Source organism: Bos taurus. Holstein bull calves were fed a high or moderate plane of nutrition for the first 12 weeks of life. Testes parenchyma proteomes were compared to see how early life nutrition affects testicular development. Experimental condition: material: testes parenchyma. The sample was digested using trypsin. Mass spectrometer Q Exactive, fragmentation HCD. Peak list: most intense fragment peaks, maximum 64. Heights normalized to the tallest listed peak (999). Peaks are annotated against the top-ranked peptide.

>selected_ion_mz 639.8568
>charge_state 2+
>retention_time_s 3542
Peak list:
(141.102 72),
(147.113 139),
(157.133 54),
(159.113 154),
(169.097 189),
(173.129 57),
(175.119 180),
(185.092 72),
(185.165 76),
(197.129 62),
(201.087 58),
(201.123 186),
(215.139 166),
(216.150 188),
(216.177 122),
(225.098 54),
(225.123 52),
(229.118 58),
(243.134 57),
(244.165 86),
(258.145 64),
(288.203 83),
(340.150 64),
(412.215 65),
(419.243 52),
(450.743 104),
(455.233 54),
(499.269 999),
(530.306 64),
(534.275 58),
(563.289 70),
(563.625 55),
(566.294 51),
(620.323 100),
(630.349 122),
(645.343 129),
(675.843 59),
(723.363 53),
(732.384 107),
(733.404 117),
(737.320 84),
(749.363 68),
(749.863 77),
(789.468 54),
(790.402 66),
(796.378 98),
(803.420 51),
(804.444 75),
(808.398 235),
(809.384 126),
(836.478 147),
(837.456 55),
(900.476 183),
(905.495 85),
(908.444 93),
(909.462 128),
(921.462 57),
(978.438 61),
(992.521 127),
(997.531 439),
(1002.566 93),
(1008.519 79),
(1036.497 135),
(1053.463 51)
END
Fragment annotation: 141.10 -> a2, 169.10 -> b2, 175.12 -> y1, 258.15 -> int. ASV, 288.20 -> y2, 450.74 -> y8^2+, 499.27 -> y9^2+, 732.38 -> y6, 803.42 -> y7, 900.48 -> y8, 997.53 -> y9
Top candidate: APIPPASVEELR
How sure: 99%
Modifications: none
Molecular formula: C57H95N15O18
Monoisotopic mass: 1277.6980 Da
Precursor mass error: +0.9 ppm
Intensity explained: 34%
From protein: Translocase of outer mitochondrial membrane 34 (TOMM34, A0ABI0NLH2)
Position in protein: 2-13
Organism: Bos taurus
Observed mass: 1277.699 Da
Order taken from the database: A1-P2, S7-E10